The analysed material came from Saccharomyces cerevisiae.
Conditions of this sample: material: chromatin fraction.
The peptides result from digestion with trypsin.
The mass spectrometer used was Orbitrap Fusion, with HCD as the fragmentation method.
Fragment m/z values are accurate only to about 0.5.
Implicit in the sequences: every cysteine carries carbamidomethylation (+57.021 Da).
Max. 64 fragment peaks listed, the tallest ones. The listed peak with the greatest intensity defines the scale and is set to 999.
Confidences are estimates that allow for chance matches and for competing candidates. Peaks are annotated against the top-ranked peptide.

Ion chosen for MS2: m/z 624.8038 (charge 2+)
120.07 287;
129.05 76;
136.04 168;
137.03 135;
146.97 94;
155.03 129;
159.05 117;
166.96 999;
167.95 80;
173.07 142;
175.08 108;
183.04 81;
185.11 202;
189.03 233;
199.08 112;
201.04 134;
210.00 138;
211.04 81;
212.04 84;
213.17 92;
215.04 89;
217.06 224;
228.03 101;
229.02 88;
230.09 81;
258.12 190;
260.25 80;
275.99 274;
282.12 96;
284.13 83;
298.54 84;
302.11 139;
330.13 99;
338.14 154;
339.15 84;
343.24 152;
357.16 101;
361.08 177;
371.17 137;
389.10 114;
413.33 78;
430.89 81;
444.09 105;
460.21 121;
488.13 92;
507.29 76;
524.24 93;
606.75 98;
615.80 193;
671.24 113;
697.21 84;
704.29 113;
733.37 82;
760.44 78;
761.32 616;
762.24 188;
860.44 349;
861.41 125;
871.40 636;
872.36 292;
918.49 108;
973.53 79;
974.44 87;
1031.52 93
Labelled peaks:
155.03,y1
302.11,y2
704.29,y6
761.32,y7
860.44,y8
430.89,y8^2
973.53,y9
189.03,b2
275.99,b3
389.10,b4
488.13,b5
284.13,y2-H2O
413.33,y3-H2O
258.12,b3-H2O
371.17,b4-H2O
361.08,a4
460.21,a5
615.80,precursor-H2O^2
120.07,imm F
762.24,y7+i
861.41,y8+i
Best hit: MGSLVGASDEFK(+8) (0.99)
Theoretical neutral mass: 1247.5947 Da
Precursor error: -1.4 ppm
Share of listed intensity explained: 38%
Backbone bonds with an ion: 7 of 11
Protein's organism: Saccharomyces cerevisiae